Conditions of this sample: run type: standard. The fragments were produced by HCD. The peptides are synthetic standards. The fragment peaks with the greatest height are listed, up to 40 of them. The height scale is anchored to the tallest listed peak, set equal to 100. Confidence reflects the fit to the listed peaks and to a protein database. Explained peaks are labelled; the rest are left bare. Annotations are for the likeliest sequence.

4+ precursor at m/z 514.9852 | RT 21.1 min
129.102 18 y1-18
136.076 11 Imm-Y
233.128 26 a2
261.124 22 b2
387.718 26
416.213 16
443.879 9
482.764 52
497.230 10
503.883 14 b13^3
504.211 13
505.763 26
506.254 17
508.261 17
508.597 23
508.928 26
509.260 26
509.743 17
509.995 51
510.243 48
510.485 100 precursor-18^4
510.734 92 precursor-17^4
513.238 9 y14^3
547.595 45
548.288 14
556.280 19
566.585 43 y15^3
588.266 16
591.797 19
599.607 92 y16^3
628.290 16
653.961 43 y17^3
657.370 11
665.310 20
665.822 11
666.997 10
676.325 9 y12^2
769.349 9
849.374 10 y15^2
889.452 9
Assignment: PYVC(+57.02)GEC(+57.02)GKSFSHSSNLK (0.90)
Modifications: carbamidomethylation on C4 and carbamidomethylation on C7
Molecular formula: C87H133N25O29S2
Error: -1.2 ppm
Observed mass: 2055.912 Da
Residues whose order the peaks leave open: G5-E6, C7-H13, S14-K18